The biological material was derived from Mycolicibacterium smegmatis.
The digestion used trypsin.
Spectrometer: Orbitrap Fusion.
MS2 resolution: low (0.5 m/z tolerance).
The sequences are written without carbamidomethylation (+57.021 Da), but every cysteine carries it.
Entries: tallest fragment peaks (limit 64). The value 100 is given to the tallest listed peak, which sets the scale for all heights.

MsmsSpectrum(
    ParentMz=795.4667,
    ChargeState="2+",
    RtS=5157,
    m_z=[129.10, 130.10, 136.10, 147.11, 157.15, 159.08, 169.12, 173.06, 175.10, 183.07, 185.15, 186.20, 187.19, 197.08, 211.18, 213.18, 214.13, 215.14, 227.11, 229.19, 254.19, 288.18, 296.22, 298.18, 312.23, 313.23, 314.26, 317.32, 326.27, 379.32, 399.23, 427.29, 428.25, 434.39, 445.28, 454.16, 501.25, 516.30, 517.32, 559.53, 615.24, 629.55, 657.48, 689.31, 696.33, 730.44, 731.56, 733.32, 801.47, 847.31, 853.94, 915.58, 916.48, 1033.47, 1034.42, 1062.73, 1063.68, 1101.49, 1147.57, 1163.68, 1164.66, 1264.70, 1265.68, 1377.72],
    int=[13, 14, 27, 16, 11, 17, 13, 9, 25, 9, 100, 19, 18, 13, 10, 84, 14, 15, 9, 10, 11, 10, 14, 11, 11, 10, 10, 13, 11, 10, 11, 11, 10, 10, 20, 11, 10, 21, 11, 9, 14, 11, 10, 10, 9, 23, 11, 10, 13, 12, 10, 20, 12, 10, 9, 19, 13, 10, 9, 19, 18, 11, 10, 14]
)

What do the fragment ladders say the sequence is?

Converting the precursor at m/z 795.4667 (2+) to neutral mass gives 1588.919 Da.

y series, reading in from the C-terminus, initial value water plus a proton (19.018):
y1 147.11: +128.09 = K/Q
y3 317.32: +170.21 = maybe A + V, or G + L/I; order not shown
y4 445.28: +127.96 = K/Q
y5 516.30: +71.02 = A
y7 730.44: +214.14 = maybe D + V, or L/I + T; order not shown
y8 801.47: +71.03 = A
y9 915.58: +114.11 = N
y10 1062.73: +147.15 = F
y11 1163.68: +100.95 = T
y12 1264.70: +101.02 = T
y13 1377.72: +113.02 = L/I
Interval from the last y ion to the full peptide (MH+): 212.21 = maybe D + P, or L/I + V; order not shown

b series, read from the N-terminus, beginning at a proton (1.007):
b2 213.18: +212.17 = maybe D + P, or L/I + V; order not shown
b3 326.27: +113.09 = L/I
b4 427.29: +101.02 = T

Partial sequence: [212.17 Da]LTTFNA[214.14 Da]A(K/Q)[170.21 Da](K/Q). Mass does not tell L from I, so L stands for either.

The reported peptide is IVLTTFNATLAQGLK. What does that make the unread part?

- IV: calculated 212.152, observed 212.17
- TL: calculated 214.132, observed 214.14
- GL: calculated 170.106, observed 170.21
Total: 1588.919 Da calculated, 1588.919 Da from the precursor.

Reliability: confident
Fragment annotation: 129.10 -> y_1-H2O, 130.10 -> y_1-NH3, 147.11 -> y_1, 185.15 -> a_2, 213.18 -> b_2, 298.18 -> a_3, 317.32 -> y_3, 326.27 -> b_3, 399.23 -> a_4, 427.29 -> b_4, 445.28 -> y_4, 516.30 -> y_5, 657.48 -> b_6-H2O, 730.44 -> y_7, 731.56 -> y_7 13C, 801.47 -> y_8, 915.58 -> y_9, 916.48 -> y_9 13C, 1062.73 -> y_10, 1063.68 -> y_10 13C, 1163.68 -> y_11, 1264.70 -> y_12, 1265.68 -> y_12 13C, 1377.72 -> y_13